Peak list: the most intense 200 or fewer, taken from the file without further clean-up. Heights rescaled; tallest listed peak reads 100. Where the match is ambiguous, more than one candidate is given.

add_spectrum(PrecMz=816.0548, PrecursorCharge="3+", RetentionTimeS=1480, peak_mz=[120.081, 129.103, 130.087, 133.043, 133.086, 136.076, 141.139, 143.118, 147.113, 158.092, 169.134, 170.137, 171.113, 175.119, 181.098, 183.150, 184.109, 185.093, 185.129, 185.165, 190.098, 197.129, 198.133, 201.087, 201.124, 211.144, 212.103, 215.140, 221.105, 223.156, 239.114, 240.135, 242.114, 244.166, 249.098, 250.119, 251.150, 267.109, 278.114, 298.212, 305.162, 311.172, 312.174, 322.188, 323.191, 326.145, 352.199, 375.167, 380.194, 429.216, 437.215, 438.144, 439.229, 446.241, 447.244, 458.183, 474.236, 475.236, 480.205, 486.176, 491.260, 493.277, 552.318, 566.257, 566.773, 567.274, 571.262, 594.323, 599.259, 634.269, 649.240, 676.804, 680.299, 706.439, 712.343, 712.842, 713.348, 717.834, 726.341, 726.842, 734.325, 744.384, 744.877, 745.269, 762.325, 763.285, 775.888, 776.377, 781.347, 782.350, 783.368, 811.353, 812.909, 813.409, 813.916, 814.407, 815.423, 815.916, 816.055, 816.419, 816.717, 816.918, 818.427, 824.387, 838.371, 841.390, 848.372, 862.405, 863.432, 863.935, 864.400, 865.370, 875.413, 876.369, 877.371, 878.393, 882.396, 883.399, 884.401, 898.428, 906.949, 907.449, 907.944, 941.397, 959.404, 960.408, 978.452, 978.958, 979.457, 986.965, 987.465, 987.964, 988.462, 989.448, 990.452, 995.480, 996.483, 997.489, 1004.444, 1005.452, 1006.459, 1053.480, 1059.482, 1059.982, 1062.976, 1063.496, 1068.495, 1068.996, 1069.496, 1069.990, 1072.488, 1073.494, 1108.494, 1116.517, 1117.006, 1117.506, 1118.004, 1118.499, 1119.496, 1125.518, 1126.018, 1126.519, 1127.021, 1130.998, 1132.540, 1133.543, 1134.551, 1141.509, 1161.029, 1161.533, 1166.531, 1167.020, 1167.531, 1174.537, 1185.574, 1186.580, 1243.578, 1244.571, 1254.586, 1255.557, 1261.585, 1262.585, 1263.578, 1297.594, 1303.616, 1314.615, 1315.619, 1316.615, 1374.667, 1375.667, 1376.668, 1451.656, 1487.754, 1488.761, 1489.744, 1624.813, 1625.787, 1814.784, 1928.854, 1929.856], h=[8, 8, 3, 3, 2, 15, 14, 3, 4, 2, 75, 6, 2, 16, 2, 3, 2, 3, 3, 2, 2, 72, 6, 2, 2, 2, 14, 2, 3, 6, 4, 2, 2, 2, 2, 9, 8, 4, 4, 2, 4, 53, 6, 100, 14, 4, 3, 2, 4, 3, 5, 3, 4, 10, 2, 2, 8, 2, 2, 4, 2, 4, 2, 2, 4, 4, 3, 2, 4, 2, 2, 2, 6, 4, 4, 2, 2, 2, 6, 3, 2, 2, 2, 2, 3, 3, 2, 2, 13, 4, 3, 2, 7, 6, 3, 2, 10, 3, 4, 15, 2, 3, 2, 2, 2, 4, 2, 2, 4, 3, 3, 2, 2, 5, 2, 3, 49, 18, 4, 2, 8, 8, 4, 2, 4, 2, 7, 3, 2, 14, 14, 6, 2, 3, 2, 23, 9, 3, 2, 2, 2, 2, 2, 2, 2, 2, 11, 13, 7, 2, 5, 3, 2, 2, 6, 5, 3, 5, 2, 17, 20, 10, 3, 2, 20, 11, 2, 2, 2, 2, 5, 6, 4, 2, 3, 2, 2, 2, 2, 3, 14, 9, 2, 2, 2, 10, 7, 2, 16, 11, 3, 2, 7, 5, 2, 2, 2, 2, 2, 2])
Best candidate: (+26)-VANYC(cam)STHLLEHITTNEDFR (strong)
Monoisotopic mass: 2445.1383 Da | Mass error: +1.7 ppm | Source protein: Protein phosphatase 1B (PPM1B, O75688) | Organism: Homo sapiens | Precursor neutral mass: 2445.143 Da
Peak annotations: 120.081: immonium F; 133.043: immonium C(cam); 136.076: immonium Y; 158.092: y1-NH3; 169.134: a2; 170.137: a2 13C; 175.119: y1; 197.129: b2; 198.133: b2 13C; 215.140: int IT; 221.105: int TH-H2O; 223.156: int HL-CO; 239.114: int TH; 249.098: int EH-H2O; 250.119: int NY-CO; 251.150: int HL; 267.109: int EH; 278.114: int NY; 305.162: y2-NH3; 311.172: b3; 312.174: b3 13C; 322.188: y2; 323.191: y2 13C; 326.145: int STH; 352.199: int THL; 380.194: int LEH; 437.215: y3; 438.144: int NYC(cam); 439.229: int STHL; 446.241: a4; 447.244: a4 13C; 474.236: b4; 475.236: b4 13C; 480.205: b8++; 486.176: int C(cam)STH; 493.277: int HLLE; 566.257: y4; 566.773: y9++; 567.274: y9++ 13C; 634.269: b5; 680.299: y5; 717.834: b12-NH3++; 726.341: b12++; 726.842: b12++ 13C; 744.384: y12++; 781.347: y6; 782.350: y6 13C; 812.909: y13++; 813.409: y13++ 13C; 813.916: y13++ 13C2; 816.055: precursor+++; 863.432: y14++; 863.935: y14++ 13C; 865.370: y7-NH3; 875.413: b15-NH3++; 882.396: y7; 883.399: y7 13C; 884.401: y7 13C2; 898.428: y15-NH3++; 906.949: y15++; 907.449: y15++ 13C; 907.944: y15++ 13C2; 941.397: b8-H2O; 959.404: b8; 960.408: b8 13C; 978.452: y8-NH3; 979.457: y8-NH3 13C; 986.965: y16++; 987.465: y16++ 13C; 987.964: y16++ 13C2; 988.462: y16++ 13C3; 995.480: y8; 996.483: y8 13C; 997.489: y8 13C2; 1059.482: y17-H2O++; 1059.982: y17-H2O++ 13C; 1068.495: y17++; 1068.996: y17++ 13C; 1069.496: y17++ 13C2; 1069.990: y17++ 13C3; 1072.488: b9; 1073.494: b9 13C; 1116.517: y18-H2O++; 1117.006: y18-NH3++; 1117.506: y18-NH3++ 13C; 1118.004: y18-NH3++ 13C2; 1118.499: y18-NH3++ 13C3; 1125.518: y18++; 1126.018: y18++ 13C; 1126.519: y18++ 13C2; 1127.021: y18++ 13C3; 1132.540: y9; 1133.543: y9 13C; 1134.551: y9 13C2; 1161.029: y19++; 1161.533: y19++ 13C; 1185.574: b10; 1186.580: b10 13C; 1243.578: y10-H2O; 1244.571: y10-H2O 13C; 1261.585: y10; 1262.585: y10 13C; 1263.578: y10 13C2; 1297.594: b11-NH3; 1314.615: b11; 1315.619: b11 13C; 1316.615: b11 13C2; 1374.667: y11; 1375.667: y11 13C; 1376.668: y11 13C2; 1487.754: y12; 1488.761: y12 13C; 1624.813: y13

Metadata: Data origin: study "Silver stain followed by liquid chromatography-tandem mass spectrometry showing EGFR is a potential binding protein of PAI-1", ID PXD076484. The sample derives from Homo sapiens. Sample details: strain: Panc-1; material: pancreatic ductal adenocarcinoma cells; treatment: pull-down with bait Flag-PAI-1; extract: anti-Flag immunoprecipitate. Digest: trypsin. These are HCD spectra acquired on Q Exactive Plus.